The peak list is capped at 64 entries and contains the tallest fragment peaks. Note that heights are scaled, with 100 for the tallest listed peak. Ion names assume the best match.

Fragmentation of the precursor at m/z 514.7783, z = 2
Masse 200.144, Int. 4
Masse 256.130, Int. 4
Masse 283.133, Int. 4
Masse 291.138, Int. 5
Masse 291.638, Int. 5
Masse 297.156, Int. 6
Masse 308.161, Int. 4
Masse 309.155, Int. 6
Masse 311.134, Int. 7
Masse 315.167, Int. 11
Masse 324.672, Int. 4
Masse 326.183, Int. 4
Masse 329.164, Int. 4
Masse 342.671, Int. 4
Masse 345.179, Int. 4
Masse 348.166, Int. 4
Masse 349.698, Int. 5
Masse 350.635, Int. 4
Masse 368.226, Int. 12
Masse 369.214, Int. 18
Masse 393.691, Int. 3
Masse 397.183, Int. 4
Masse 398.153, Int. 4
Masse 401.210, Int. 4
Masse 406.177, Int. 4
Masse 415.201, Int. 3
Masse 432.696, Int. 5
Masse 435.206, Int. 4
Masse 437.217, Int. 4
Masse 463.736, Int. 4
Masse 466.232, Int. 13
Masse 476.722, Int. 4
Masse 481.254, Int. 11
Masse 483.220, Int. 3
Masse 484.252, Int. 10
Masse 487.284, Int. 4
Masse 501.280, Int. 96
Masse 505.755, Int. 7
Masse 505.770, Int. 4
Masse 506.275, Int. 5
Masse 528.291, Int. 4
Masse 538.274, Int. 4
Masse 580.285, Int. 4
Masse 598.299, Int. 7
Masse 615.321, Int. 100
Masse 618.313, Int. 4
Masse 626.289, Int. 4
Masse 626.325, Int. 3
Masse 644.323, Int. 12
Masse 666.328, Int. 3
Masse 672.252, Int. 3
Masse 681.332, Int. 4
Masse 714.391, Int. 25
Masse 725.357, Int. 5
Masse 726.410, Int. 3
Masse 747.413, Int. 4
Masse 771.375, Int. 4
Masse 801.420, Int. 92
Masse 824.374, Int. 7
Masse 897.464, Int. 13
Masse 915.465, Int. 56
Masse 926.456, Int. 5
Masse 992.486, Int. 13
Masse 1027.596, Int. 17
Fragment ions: y5 at 501.280 | y6 at 615.321 | y6^2+ at 308.161 | y7 at 714.391 | y8 at 801.420 | y8^2+ at 401.210 | y9 at 915.465 | b3 at 315.167 | y5-17 at 484.252 | y6-17 at 598.299 | y9-18 at 897.464 | b3-18 at 297.156 | p-18^2+ at 505.770 | p-18^2+ iso1 at 506.275
Likeliest peptide: INSVNPGATR
Certainty: confident
PTMs: none
Explained intensity: 61%
Cleavages seen: 5 of 9
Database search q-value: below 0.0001
Source protein: Oxidoreductase, short-chain dehydrogenase/reductase family (BruAb1_0467, Q57ES2)
Taxon: Brucella abortus

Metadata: The material is from Brucella abortus. Cells lysed with DDM buffer and sonicated; avidin blocking; MpcA-StrepTag affinity purification on MagStrep XT beads; FASP tryptic digestion; LC-MS/MS on a timsTOF Pro. The sample: material: cell lysate; extract: Strep-tag affinity pull-down of MpcA (MagStrep XT beads). Peptides were generated by digestion with trypsin. The peptides were measured on timsTOF Pro.